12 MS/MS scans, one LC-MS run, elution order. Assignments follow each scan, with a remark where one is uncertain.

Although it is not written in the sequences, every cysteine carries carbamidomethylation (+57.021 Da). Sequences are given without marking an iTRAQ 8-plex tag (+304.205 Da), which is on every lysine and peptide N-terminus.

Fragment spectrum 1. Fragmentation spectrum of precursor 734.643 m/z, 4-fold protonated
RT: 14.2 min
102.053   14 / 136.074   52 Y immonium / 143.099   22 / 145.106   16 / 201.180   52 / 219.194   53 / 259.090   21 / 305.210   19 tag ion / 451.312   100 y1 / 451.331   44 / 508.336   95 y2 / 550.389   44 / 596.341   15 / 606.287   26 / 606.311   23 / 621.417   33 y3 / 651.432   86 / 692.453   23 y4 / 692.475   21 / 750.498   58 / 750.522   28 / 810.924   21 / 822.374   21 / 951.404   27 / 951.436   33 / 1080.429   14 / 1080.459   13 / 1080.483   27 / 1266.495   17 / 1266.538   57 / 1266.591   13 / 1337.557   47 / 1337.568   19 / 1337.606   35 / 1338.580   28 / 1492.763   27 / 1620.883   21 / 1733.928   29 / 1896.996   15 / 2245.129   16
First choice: KDHSDVSNQLYANYAIGK
Match probability: 0.90
Calculated mass: 2934.5967 Da
Bond coverage: 4 of 17
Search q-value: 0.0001
Precursor neutral mass: 2934.543 Da

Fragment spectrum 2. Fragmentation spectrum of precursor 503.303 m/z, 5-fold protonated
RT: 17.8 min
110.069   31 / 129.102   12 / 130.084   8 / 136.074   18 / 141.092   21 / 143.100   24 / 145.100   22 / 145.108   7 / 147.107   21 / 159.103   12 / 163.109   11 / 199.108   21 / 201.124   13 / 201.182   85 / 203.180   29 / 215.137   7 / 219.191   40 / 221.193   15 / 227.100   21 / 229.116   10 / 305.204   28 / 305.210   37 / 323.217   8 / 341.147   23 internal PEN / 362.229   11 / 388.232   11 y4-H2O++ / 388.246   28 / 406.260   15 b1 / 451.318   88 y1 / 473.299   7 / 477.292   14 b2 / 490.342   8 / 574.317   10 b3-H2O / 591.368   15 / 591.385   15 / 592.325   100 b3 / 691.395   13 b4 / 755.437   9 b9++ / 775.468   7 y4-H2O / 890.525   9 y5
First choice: TADVTGKVELPENVK
Match probability: 0.99
Calculated mass: 2511.4676 Da
Bond coverage: 7 of 14
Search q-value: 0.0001
Precursor neutral mass: 2511.479 Da

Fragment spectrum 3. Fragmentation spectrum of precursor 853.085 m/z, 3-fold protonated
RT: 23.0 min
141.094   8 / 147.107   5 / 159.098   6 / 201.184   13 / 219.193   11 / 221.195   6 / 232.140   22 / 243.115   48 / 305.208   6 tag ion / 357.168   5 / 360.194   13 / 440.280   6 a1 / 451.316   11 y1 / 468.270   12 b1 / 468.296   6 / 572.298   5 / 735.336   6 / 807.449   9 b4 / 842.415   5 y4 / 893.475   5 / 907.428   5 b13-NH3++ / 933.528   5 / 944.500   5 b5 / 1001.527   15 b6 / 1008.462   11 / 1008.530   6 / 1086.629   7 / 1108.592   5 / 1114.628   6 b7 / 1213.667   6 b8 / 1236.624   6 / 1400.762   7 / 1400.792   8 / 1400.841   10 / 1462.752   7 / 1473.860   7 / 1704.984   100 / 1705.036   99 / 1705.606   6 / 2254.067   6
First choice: YPIEHGIVSNWDDM[+15.9949]EK
Match probability: 0.99
Calculated mass: 2556.2780 Da
Bond coverage: 8 of 15
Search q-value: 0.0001
Precursor neutral mass: 2556.233 Da

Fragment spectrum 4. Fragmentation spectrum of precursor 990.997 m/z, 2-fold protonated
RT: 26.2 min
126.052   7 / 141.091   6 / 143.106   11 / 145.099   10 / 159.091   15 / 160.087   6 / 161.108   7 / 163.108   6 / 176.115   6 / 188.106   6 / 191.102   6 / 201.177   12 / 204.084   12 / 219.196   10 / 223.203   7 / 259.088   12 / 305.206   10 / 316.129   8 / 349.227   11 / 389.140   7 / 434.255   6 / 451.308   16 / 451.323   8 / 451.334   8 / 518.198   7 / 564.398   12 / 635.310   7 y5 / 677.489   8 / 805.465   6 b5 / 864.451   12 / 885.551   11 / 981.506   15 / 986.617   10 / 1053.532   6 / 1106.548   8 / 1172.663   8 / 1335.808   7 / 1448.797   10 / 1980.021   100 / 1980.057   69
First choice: NSTVVAGGGAIDMEISR
Match probability: 0.60
Precursor neutral mass: 1979.979 Da

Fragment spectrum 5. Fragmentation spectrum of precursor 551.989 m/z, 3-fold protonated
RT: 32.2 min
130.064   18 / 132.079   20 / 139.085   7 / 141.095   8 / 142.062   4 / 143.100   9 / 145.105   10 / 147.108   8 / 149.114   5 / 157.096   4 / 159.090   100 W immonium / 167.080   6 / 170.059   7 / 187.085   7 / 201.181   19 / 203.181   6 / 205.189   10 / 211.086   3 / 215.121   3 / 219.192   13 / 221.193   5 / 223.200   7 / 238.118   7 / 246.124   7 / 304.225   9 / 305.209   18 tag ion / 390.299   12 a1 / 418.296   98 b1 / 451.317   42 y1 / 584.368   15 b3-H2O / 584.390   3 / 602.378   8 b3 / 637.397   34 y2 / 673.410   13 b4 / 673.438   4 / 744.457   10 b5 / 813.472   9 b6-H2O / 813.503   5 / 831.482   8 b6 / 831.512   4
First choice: LPSAASWWK
Match probability: 0.99
Calculated mass: 1652.9500 Da
Bond coverage: 7 of 8
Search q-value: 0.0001
Precursor neutral mass: 1652.945 Da

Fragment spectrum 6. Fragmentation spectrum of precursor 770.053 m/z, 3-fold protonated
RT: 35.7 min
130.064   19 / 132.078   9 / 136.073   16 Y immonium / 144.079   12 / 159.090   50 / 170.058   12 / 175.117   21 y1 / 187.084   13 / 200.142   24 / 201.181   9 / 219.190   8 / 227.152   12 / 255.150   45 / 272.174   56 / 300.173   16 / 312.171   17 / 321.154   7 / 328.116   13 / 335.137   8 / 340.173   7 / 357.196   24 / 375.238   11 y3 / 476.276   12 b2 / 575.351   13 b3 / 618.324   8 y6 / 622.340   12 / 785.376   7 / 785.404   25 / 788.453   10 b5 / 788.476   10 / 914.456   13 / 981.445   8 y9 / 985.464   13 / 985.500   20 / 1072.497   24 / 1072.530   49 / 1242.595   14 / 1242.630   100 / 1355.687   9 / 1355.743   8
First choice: GNVVNPDDVIAEYGADSLR
Match probability: 0.85
Calculated mass: 2307.1650 Da
Bond coverage: 7 of 18
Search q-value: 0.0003
Precursor neutral mass: 2307.137 Da

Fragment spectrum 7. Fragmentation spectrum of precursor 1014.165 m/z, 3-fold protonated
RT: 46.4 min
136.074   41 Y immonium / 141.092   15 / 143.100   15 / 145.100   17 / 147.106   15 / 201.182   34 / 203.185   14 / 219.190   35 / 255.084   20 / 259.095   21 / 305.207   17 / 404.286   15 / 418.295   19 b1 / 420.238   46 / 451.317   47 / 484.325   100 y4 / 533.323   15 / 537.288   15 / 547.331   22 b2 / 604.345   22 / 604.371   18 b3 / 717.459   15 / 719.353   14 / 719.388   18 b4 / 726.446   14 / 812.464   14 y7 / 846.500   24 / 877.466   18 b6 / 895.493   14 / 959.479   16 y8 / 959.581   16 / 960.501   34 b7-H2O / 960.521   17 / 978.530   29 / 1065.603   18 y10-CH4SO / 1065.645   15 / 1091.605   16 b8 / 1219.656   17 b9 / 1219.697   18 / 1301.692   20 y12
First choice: LEGDSATIQVYEETAGLM[+15.9949]VNDPVLR
Match probability: 0.90
Calculated mass: 3039.5377 Da
Bond coverage: 11 of 24
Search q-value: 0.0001
Precursor neutral mass: 3039.473 Da

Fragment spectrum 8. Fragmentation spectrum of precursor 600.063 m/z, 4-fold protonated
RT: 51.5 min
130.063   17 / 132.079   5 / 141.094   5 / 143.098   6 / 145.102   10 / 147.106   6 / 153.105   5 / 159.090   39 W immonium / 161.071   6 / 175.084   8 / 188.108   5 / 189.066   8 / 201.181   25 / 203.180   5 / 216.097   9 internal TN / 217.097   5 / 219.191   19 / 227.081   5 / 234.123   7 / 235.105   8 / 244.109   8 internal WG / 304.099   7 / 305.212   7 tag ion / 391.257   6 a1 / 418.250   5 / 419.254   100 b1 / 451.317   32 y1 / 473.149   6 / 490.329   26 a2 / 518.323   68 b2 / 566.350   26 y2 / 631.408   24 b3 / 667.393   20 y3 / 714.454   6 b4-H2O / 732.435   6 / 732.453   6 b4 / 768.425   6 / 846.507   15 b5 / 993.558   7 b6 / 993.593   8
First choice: NVLTNFWGMDFTTDK
Match probability: 0.99
Calculated mass: 2396.2296 Da
Bond coverage: 9 of 14
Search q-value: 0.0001
Precursor neutral mass: 2396.223 Da

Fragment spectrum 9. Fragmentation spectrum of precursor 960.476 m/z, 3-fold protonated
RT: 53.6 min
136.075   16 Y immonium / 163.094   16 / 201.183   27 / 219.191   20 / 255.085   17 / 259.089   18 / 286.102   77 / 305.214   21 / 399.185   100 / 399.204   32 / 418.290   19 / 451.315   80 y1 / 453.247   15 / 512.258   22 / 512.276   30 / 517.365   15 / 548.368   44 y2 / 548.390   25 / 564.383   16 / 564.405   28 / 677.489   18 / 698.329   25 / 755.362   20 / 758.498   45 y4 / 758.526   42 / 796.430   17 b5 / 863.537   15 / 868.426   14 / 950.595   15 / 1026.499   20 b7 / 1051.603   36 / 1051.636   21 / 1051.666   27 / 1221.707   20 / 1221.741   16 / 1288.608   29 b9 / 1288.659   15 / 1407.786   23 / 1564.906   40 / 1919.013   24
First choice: SDAFATEFDLEAEEYVPLPK
Match probability: 0.90
Calculated mass: 2878.4738 Da
Bond coverage: 6 of 19
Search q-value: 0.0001
Precursor neutral mass: 2878.406 Da

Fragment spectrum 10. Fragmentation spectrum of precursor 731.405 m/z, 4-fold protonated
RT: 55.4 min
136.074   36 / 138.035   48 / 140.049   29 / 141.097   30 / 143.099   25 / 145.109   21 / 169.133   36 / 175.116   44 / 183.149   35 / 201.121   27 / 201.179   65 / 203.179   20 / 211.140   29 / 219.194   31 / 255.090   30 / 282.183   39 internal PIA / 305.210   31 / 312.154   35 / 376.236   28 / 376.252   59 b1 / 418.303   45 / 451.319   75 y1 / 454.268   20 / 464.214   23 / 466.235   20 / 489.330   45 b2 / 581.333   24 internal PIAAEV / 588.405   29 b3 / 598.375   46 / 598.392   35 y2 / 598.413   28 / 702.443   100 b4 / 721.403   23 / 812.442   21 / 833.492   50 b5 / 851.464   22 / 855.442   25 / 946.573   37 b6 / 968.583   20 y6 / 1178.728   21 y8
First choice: ALVNMISNPVNSTVPIAAEVFK
Match probability: 0.90
Calculated mass: 2921.6510 Da
Bond coverage: 10 of 21
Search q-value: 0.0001
Precursor neutral mass: 2921.591 Da

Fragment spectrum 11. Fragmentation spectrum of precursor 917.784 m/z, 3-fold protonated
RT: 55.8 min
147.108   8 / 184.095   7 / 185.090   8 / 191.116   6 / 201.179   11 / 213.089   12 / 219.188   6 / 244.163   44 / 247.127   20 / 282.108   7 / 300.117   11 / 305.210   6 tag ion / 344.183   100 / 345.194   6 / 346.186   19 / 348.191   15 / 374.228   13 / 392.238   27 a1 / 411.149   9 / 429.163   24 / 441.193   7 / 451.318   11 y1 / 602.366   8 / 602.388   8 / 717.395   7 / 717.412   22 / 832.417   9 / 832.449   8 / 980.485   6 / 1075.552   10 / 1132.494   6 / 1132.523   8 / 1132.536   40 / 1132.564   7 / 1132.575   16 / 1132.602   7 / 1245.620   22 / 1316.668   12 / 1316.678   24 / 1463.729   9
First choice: DALEVLSM[+15.9949]GEESFSLCDPK
Match probability: 0.45
Not ruled out: QAFEEAIAELDTLGEESYK (0.15); ERWESFLNPFECGTEGGK (0.05)
Different peptides fit this precursor.
Precursor neutral mass: 2750.330 Da

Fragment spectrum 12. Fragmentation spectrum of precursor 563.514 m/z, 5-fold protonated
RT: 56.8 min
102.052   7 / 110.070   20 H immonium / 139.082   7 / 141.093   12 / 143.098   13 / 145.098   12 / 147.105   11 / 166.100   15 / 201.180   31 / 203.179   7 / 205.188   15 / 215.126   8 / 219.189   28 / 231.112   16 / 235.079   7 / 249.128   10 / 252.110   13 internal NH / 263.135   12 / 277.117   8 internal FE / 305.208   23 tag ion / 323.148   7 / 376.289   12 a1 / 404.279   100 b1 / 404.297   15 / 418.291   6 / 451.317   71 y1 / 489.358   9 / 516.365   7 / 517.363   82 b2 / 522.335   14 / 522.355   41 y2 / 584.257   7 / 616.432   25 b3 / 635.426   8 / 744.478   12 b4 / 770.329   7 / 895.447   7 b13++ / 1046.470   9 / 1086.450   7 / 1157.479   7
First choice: VLVQFEDFANHNAFELLAK
Match probability: 0.90
Calculated mass: 2812.5373 Da
Bond coverage: 7 of 18
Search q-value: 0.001
Precursor neutral mass: 2812.534 Da

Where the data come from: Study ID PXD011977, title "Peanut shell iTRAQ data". The sample comes from Arachis hypogaea. Sample conditions: run type: fraction series; material: shell; extract: high-pH reversed-phase peptide fraction; itraq channels: mixed treatment conditions. The enzyme used for digestion was trypsin. The instrument used was TripleTOF 5600.